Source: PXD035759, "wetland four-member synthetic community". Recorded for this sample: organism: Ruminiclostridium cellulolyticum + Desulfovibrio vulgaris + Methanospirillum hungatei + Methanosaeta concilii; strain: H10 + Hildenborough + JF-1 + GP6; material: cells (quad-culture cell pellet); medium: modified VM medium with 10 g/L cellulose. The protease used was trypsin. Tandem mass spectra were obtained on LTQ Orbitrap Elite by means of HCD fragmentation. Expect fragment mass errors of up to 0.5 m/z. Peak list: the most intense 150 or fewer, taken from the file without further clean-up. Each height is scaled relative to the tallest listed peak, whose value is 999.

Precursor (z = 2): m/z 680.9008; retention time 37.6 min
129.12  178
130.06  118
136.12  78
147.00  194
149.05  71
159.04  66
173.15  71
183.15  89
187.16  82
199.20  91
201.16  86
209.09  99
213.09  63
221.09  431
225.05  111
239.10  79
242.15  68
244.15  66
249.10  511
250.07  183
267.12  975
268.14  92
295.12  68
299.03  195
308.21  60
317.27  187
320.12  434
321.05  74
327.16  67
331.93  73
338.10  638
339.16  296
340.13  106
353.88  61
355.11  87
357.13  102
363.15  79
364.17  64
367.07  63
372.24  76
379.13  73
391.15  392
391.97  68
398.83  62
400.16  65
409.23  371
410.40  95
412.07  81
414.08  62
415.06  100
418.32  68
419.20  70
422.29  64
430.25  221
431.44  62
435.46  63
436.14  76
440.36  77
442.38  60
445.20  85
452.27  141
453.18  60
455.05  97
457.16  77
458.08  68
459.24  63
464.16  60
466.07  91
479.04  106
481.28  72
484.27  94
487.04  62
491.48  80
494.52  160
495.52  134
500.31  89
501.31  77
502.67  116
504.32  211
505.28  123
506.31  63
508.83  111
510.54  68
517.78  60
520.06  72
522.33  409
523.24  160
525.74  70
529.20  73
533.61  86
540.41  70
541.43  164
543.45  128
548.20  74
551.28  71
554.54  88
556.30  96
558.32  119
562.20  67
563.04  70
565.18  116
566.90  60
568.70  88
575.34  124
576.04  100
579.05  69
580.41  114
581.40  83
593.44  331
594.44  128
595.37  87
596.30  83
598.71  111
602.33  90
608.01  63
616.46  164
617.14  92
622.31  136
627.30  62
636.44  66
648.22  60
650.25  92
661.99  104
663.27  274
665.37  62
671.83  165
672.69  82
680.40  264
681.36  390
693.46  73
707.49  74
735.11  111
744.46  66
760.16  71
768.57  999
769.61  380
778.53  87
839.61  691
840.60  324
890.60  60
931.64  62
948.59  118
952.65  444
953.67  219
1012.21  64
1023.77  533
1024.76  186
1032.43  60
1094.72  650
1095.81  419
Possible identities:
#1 EHAALAPLQLGIK	0.99
Explained intensity: 49% | Backbone bonds with an ion: 9 of 12 | From protein: Aconitate hydratase (Ccel_2176, B8I485) | Organism: Ruminiclostridium cellulolyticum
Interpreted peaks:
317.27 y3
430.25 y4
558.32 y5
768.57 y7
839.61 y8
952.65 y9
1023.77 y10
1094.72 y11
616.46 y12++
267.12 b2
338.10 b3
409.23 b4
522.33 b5
593.44 b6
931.64 b9
129.12 y1-H2O
540.41 y5-H2O
249.10 b2-H2O
320.12 b3-H2O
391.15 b4-H2O
504.32 b5-H2O
575.34 b6-H2O
239.10 a2
391.97 b4-H2O isotope
410.40 b4 isotope
431.44 y4 isotope
523.24 b5 isotope
594.44 b6 isotope
769.61 y7 isotope
840.60 y8 isotope
953.67 y9 isotope
1024.76 y10 isotope
1095.81 y11 isotope